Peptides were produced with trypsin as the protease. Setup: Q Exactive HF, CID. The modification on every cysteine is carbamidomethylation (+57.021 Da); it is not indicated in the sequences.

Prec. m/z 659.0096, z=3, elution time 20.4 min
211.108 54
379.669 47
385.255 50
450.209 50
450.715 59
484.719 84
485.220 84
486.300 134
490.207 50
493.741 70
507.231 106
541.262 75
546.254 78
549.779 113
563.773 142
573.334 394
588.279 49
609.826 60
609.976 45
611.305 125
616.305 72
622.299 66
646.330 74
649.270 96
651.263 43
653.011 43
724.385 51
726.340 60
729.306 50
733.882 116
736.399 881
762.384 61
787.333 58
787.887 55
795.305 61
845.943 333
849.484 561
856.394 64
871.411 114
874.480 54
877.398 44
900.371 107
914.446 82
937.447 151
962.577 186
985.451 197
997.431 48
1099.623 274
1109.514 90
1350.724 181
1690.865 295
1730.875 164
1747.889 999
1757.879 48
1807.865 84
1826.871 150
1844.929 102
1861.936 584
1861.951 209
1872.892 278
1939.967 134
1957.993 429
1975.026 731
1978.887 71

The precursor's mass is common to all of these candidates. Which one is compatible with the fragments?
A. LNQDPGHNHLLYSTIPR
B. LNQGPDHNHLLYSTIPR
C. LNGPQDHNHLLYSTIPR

Answer: C, LNGPQDHNHLLYSTIPR. Series b and y, matched ions: 12 for A, 12 for B and 14 for C.

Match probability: 99%
Fragment assignments: {"b2-NH3": 211.108, "y3": 385.255, "y4": 486.300, "b9++": 507.231, "b10++": 563.773, "y5": 573.334, "b11-H2O++": 611.305, "parent-H2O+++": 653.011, "y12-H2O++": 724.385, "int(PQDHNH)": 729.306, "y6": 736.399, "y14++": 845.943, "y7": 849.484, "y8": 962.577, "y9": 1099.623, "b10-NH3": 1109.514, "y11": 1350.724, "y14": 1690.865, "y15-NH3": 1730.875, "y15": 1747.889, "y16": 1861.936}